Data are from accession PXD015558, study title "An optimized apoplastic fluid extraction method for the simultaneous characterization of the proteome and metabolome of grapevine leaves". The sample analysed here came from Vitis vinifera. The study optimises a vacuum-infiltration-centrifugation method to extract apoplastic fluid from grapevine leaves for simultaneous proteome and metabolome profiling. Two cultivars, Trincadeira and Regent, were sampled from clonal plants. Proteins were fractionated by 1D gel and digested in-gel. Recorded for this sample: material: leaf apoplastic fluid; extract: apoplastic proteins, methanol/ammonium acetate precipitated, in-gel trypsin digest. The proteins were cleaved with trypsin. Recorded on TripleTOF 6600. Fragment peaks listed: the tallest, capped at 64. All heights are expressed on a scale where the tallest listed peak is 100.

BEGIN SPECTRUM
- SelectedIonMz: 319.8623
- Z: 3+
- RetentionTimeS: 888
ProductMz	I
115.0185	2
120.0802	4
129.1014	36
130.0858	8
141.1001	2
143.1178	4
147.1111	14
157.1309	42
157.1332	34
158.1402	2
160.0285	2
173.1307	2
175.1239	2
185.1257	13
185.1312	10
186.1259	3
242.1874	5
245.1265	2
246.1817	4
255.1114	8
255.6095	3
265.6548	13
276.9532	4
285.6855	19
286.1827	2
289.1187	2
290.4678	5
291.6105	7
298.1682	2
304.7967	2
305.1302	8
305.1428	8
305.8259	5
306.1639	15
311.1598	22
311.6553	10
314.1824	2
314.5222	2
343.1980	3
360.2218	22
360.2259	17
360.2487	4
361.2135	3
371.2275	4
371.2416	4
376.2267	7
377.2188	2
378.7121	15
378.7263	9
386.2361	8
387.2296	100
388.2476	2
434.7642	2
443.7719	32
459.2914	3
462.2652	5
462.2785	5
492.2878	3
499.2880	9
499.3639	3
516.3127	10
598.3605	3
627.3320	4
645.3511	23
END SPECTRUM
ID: AIKEGVNVK (confidence 99%)
Chemical formula: C42H76N12O13
Mass error: -0.4 ppm
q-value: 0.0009
Measured neutral mass: 956.565 Da
Residues whose order the peaks leave open: none
Interpreted peaks: 147.1111 (y1) | 246.1817 (y2) | 360.2259 (y3) | 459.2914 (y4) | 516.3127 (y5) | 645.3511 (y6) | 387.2296 (y7^2+) | 443.7719 (y8^2+) | 185.1312 (b2) | 499.2880 (b5) | 598.3605 (b6) | 129.1014 (y1-H2O) | 130.0858 (y1-NH3) | 343.1980 (y3-NH3) | 627.3320 (y6-H2O) | 378.7121 (y7-NH3^2+) | 434.7642 (y8-H2O^2+) | 157.1332 (a2) | 314.1824 (precursor-NH3^3+) | 242.1874 (int IK) | 371.2275 (int IKE) | 314.5222 (precursor-NH3^3+ iso1)